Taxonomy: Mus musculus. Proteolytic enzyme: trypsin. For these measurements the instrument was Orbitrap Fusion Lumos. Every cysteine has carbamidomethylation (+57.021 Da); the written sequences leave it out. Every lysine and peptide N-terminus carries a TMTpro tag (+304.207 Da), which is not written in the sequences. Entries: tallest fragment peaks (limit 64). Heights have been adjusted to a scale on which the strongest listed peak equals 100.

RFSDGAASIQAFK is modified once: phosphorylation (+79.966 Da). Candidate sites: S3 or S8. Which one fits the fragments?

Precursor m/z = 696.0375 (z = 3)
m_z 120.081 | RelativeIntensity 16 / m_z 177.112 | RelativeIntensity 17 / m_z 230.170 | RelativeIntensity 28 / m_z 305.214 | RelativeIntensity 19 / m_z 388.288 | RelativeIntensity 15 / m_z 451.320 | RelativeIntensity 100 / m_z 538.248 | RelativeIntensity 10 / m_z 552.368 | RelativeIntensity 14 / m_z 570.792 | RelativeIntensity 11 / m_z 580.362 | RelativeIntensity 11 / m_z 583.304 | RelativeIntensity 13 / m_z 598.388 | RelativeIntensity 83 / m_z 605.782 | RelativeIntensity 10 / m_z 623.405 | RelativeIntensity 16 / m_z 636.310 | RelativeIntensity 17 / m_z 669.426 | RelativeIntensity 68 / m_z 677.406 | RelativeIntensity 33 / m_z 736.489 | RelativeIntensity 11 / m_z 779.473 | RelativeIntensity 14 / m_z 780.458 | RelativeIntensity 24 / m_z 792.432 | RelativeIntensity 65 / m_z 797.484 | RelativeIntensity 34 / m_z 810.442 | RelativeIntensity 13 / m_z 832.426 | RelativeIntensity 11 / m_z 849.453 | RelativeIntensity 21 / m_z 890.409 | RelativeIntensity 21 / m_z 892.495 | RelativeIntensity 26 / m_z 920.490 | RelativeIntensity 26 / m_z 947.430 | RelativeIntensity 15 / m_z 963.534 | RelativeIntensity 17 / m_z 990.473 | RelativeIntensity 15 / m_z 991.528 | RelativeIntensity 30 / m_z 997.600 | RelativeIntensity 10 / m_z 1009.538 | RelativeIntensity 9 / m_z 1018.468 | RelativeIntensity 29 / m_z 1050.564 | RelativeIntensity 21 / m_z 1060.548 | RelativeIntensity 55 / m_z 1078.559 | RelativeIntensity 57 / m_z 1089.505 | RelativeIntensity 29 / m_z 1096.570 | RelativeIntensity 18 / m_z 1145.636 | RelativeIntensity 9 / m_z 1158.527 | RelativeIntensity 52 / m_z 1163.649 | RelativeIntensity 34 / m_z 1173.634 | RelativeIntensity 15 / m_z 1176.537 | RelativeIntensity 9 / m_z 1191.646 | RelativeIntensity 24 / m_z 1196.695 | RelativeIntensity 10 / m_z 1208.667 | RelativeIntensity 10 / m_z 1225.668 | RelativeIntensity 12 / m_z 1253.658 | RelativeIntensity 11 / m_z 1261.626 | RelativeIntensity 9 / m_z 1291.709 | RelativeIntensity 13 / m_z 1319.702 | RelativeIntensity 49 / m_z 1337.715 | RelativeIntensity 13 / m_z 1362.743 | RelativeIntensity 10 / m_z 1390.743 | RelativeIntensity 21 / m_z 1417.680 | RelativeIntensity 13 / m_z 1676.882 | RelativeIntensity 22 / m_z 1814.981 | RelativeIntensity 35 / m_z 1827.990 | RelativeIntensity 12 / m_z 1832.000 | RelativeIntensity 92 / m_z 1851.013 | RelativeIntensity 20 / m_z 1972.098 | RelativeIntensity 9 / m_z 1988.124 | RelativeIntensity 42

S3 is the modified position, so the peptide reads RFS(+79.97)DGAASIQAFK. The ions b4 at 890.409, b6 at 1018.468 and b7 at 1089.505 fit S3 and not S8.

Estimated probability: 0.99
Peak labels: y1 = 451.320, y2 = 598.388, y3 = 669.426, y4 = 797.484, y6 = 997.600, y9 = 1196.695, b4 = 890.409, b5 = 947.430, b6 = 1018.468, b7 = 1089.505, b8 = 1176.537, b10 = 1417.680, y4-H2O = 779.473, y4-NH3 = 780.458, b3-H3PO4 = 677.406, b4-H3PO4 = 792.432, b5-H3PO4 = 849.453, b6-H3PO4 = 920.490, b7-H3PO4 = 991.528, b8-H3PO4 = 1078.559, b8-H2O = 1158.527, b9-H3PO4 = 1191.646, b9-H2O 2+ = 636.310, b10-H3PO4 = 1319.702, b11-H3PO4 = 1390.743, a6 = 990.473, F immonium = 120.081, tag ion = 305.214